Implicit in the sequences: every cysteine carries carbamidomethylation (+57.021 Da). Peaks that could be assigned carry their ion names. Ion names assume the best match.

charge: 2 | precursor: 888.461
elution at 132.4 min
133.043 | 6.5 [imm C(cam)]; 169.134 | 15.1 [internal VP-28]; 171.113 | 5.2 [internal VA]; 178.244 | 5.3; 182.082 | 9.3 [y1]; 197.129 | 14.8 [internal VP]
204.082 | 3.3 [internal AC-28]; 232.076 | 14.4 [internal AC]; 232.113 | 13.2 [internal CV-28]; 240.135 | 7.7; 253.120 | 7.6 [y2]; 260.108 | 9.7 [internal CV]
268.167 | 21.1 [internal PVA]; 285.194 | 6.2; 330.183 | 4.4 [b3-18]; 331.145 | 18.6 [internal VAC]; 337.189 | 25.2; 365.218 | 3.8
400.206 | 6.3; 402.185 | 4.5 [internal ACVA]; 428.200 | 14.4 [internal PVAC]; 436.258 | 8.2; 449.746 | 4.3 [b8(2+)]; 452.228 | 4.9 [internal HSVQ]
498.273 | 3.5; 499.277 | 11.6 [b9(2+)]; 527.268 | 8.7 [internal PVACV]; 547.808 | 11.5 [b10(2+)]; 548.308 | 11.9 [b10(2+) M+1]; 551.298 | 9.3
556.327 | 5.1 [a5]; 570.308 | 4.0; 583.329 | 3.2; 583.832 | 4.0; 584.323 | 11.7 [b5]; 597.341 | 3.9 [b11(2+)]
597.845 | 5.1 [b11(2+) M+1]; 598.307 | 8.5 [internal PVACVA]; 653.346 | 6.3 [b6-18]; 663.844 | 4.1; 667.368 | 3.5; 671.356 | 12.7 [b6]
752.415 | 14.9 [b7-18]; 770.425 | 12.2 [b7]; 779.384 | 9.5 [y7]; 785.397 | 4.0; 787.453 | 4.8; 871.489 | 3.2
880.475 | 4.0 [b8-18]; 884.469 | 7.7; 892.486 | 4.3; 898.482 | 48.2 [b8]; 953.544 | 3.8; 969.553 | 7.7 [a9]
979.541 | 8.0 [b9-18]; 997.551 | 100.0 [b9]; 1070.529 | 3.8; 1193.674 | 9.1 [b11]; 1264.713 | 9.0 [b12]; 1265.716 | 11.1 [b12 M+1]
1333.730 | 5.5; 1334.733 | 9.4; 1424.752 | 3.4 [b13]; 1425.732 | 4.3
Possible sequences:
* ISFVHSVQVPVACVAY (confident)
Elemental formula: C82H126N20O22S; Monoisotopic mass: 1774.9076 Da; Bond coverage: 11 of 15; Protein match: Vitellogenin-1 (vit-1, P55155); Residues whose order the peaks leave open: I1-H5

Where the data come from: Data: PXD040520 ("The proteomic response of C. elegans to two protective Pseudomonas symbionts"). Sample source (organism): Caenorhabditis elegans. Digested with trypsin. Instrument and fragmentation method: Orbitrap Fusion Lumos, HCD.